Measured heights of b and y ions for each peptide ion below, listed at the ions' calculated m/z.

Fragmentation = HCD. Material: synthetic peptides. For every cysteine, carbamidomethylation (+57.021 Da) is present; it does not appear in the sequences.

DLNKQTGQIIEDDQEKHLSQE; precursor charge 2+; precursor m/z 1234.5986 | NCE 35
229.118: 0.54 <b2>,
276.119: 0.08 <y2>,
343.161: 0.41 <b3>,
363.151: 0.10 <y3>,
471.256: 0.35 <b4>,
476.235: 0.06 <y4>,
599.315: 0.88 <b5>,
613.294: 1.00 <y5>,
700.362: 0.30 <b6>,
741.389: 0.46 <y6>,
757.384: 0.13 <b7>,
870.432: 0.16 <y7>,
885.442: 0.16 <b8>,
935.445: 0.08 <y16++>,
996.985: 0.04 <b17++>,
998.527: 0.34 <b9>,
1053.527: 0.18 <b18++>,
1063.522: 0.11 <y18++>,
1097.043: 0.07 <b19++>,
1111.611: 0.10 <b10>,
1113.517: 0.22 <y9>,
1161.072: 0.05 <b20++>,
1177.085: 0.05 <y20++>,
1228.544: 0.12 <y10>,
1240.653: 0.05 <b11>,
1357.587: 0.13 <y11>,
1470.671: 0.14 <y12>

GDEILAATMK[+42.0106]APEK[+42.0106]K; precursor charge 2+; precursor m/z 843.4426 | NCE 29
147.113: 0.15 <y1>,
173.056: 0.16 <b2>,
302.098: 0.46 <b3>,
317.218: 0.23 <y2>,
415.182: 0.29 <b4>,
446.261: 0.04 <y3>,
528.266: 0.10 <b5>,
543.314: 1.00 <y4>,
599.304: 0.04 <b6>,
614.351: 0.35 <y5>,
670.341: 0.05 <b7>,
784.456: 0.29 <y6>,
915.497: 0.22 <y7>,
1016.544: 0.47 <y8>,
1087.582: 0.39 <y9>,
1158.619: 0.47 <y10>,
1271.703: 0.21 <y11>

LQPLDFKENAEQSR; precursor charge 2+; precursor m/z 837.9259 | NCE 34
175.119: 0.12 <y1>,
242.150: 0.38 <b2>,
262.151: 0.07 <y2>,
339.203: 0.04 <b3>,
390.210: 0.20 <y3>,
481.239: 0.15 <y8++>,
519.252: 0.12 <y4>,
554.773: 0.15 <y9++>,
590.289: 0.17 <y5>,
612.286: 0.14 <y10++>,
668.828: 0.12 <y11++>,
704.332: 0.49 <y6>,
717.355: 0.65 <y12++>,
833.375: 0.81 <y7>,
961.470: 0.51 <y8>,
1108.538: 0.70 <y9>,
1223.565: 0.56 <y10>,
1336.649: 0.20 <y11>,
1433.702: 1.00 <y12>

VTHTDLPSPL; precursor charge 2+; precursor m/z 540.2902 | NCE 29
229.155: 1.00 <y2>,
316.187: 0.04 <y3>,
338.182: 0.03 <b3>,
382.701: 0.02 <b7++>,
413.239: 0.03 <y4>,
426.217: 0.01 <b8++>,
439.230: 0.03 <b4>,
474.743: 0.02 <b9++>,
554.257: 0.10 <b5>,
667.341: 0.27 <b6>,
764.394: 0.03 <b7>,
851.426: 0.17 <b8>